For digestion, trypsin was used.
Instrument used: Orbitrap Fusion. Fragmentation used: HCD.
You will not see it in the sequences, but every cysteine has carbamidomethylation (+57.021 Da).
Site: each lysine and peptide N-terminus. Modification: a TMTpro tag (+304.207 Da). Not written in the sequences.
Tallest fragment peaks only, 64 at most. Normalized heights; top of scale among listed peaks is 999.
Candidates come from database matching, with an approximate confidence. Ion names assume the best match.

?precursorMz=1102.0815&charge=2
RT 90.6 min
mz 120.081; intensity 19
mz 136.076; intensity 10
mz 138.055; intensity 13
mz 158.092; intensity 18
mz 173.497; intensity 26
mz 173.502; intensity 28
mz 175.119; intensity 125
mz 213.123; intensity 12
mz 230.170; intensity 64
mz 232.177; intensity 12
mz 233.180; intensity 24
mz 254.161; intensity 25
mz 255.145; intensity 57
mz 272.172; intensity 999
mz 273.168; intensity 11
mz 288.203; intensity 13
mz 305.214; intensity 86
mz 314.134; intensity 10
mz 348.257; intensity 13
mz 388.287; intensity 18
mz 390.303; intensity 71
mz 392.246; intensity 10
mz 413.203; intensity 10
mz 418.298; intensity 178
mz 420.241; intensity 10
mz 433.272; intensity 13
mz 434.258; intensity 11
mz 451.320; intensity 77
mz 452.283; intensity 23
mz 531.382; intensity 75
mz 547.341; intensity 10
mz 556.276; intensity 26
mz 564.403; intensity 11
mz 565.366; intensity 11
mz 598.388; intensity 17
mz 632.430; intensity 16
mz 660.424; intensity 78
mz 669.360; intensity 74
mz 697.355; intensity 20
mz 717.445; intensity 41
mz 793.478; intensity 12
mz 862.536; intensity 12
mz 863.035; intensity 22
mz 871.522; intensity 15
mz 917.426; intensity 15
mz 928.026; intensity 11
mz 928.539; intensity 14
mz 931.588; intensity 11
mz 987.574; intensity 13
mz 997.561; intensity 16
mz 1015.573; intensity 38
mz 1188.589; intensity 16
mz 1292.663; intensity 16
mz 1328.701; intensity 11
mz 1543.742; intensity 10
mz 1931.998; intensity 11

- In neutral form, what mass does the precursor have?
  2202.148 Da, which is the difference m/z − 1.00728 multiplied by 2.

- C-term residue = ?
  The residue is arginine (R).

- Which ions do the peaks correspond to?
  {"imm F": 120.08, "y1-NH3": 158.09, "y1": 175.12, "y2-H2O": 254.16, "y2-NH3": 255.15, "y2": 272.17, "tag ion": 305.21, "int PSE": 314.13, "a1": 390.30, "int PSEV": 413.20, "b1": 418.30, "b2": 531.38, "a3": 632.43, "b3": 660.42, "b4": 717.45, "b6": 871.52, "b7": 928.54, "a8": 987.57, "b8-H2O": 997.56, "b8": 1015.57, "y10": 1188.59, "b11": 1328.70, "y15": 1543.74, "b16": 1932.00}

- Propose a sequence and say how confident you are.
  {"LLEGPGGSPSEVFEIDPR": "99%"}

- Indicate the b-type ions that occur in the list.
  b1, b2, b3, b4, b6, b7, b8, b11 and b16.

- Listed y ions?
  y1, y2, y10 and y15.

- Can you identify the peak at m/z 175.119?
  At m/z 175.119: y1, corresponding to the last residue (R), charge 1+.

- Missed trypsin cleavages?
  It has none.